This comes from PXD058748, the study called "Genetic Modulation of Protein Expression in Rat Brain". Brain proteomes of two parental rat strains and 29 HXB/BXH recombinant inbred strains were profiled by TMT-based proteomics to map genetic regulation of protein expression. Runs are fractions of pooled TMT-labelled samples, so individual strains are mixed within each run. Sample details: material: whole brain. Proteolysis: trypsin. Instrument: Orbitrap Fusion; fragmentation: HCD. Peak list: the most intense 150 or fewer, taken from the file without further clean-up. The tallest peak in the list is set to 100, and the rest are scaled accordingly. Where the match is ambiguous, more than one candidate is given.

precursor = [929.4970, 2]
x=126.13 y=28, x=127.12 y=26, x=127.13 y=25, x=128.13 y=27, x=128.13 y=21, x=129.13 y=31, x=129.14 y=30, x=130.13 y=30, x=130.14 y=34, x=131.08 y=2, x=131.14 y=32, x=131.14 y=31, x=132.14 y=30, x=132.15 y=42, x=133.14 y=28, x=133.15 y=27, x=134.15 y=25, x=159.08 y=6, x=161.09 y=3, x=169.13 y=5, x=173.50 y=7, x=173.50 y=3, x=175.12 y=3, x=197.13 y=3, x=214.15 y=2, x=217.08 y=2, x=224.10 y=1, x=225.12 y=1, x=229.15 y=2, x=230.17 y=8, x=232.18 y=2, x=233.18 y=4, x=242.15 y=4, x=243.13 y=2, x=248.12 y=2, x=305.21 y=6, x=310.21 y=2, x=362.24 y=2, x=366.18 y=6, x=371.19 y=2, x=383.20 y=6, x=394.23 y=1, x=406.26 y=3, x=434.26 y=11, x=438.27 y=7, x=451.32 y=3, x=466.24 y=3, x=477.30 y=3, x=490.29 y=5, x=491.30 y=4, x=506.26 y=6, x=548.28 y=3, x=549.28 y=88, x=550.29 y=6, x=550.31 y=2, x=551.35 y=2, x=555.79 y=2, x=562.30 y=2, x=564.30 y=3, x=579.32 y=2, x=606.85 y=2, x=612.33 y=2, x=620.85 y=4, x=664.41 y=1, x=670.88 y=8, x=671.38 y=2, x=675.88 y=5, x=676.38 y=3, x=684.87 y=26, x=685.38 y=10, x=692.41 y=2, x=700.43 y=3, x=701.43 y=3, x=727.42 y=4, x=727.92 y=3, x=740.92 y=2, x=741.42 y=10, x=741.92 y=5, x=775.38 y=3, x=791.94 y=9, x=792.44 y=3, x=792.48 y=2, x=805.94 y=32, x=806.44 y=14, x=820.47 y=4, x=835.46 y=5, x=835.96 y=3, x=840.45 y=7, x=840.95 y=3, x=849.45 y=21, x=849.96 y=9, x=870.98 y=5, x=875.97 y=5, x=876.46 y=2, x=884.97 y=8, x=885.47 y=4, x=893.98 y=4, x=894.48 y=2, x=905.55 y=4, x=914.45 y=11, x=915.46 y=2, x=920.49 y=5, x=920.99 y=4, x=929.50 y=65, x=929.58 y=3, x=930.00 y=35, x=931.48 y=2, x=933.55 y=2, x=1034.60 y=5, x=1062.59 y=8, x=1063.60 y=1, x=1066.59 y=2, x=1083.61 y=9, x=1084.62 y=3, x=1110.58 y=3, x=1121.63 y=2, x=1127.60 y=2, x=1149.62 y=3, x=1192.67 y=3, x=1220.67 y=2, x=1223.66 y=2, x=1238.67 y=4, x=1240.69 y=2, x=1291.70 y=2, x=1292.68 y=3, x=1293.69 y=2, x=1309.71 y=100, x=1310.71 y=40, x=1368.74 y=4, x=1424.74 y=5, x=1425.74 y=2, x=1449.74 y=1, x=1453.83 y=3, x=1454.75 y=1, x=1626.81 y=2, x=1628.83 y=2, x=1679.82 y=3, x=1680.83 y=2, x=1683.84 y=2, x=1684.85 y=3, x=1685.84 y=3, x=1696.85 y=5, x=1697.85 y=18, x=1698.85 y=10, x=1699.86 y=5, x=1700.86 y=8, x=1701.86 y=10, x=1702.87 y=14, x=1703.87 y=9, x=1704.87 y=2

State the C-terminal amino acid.
That is alanine (A).

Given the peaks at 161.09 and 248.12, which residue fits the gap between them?
The spacing comes out at 87.03. That corresponds to serine (S), residue mass 87.03.

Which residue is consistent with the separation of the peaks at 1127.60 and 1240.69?
Difference 113.09, in line with leucine or isoleucine (L/I) (residue mass 113.08).

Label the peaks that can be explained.
126.13 = reporter; 127.12 = reporter; 127.13 = reporter; 128.13 = reporter; 128.13 = reporter; 129.13 = reporter; 129.14 = reporter; 130.13 = reporter; 130.14 = reporter; 131.08 = internal-SA-CO; 131.14 = reporter; 131.14 = reporter; 132.14 = reporter; 132.15 = reporter; 133.14 = reporter; 133.15 = reporter; 134.15 = reporter; 159.08 = internal-SA; 161.09 = y2; 169.13 = internal-PV-CO; 197.13 = internal-PV; 214.15 = internal-LQ-CO; 217.08 = internal-ES; 225.12 = internal-IE-H2O; 242.15 = internal-LQ; 243.13 = internal-IE; 248.12 = y3; 305.21 = cleaved tag; 310.21 = internal-PVL; 371.19 = internal-QIE; 383.20 = internal-PER; 406.26 = a1; 434.26 = b1; 438.27 = internal-PVLQ; 549.28 = b2; 550.29 = b2 isotope; 551.35 = internal-PVLQI; 555.79 = b7-NH3++; 564.30 = b7++; 579.32 = internal-PERPV; 612.33 = b8-NH3++; 620.85 = b8++; 684.87 = b9++; 685.38 = b9++ isotope; 692.41 = internal-PERPVL; 741.42 = b10++; 741.92 = b10++ isotope; 775.38 = b4; 805.94 = b11++; 806.44 = b11++ isotope; 840.45 = b12-H2O++; 840.95 = b12-H2O++ isotope; 849.45 = b12++; 849.96 = b12++ isotope; 875.97 = b13-H2O++; 876.46 = b13-H2O++ isotope; 884.97 = b13++; 885.47 = b13++ isotope; 914.45 = b5-NH3; 915.46 = b5-NH3 isotope; 920.49 = p-H2O++; 920.99 = p-H2O++ isotope; 929.50 = p++; 930.00 = p++ isotope; 931.48 = b5; 1066.59 = y10-NH3; 1083.61 = y10; 1084.62 = y10 isotope; 1110.58 = b7-NH3; 1127.60 = b7; 1223.66 = b8-NH3; 1240.69 = b8; 1291.70 = y12-H2O; 1292.68 = y12-NH3; 1293.69 = y12-NH3 isotope; 1309.71 = y12; 1310.71 = y12 isotope; 1368.74 = b9; 1424.74 = y13; 1425.74 = y13 isotope

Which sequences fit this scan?
1. (tmtpro)-EDPERPVLQIESAA: 0.99

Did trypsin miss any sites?
None present.

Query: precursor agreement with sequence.
The theoretical value, m/z 929.4975, yields a relative error of -0.5 ppm.